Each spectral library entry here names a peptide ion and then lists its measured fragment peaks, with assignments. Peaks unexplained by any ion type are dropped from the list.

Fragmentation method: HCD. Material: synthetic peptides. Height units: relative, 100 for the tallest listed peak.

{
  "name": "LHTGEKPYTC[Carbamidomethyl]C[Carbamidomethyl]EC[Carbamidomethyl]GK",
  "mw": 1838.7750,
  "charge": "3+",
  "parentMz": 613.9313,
  "mass_to_charge": [110.0710, 129.1023, 147.1126, 204.1338, 211.1189, 223.1556, 239.1135, 251.1500, 288.1182, 352.1980, 364.1651, 576.2376, 587.7198, 607.9280, 651.7689, 653.2366, 744.7985, 786.3183, 795.3238, 813.2620, 847.3442, 914.3157, 1174.4307],
  "rel_int": [4.4, 14.7, 2.7, 4.1, 2.0, 7.7, 20.8, 46.3, 2.5, 4.0, 6.3, 42.8, 4.7, 100.0, 4.9, 2.6, 13.6, 7.9, 78.4, 4.9, 1.9, 7.0, 15.3],
  "assignment": ["immonium H", "y1-H2O", "y1", "y2", "internal HT-CO", "a2", "internal HT", "b2", "internal TGE", "b3", "y3", "y14^3", "y9^2", "prec-H2O^3", "y10^2", "y5", "y12^2", "y13-H2O^2", "y13^2", "y6", "b14^2", "y7", "y9"]
}
Conf.: 0.99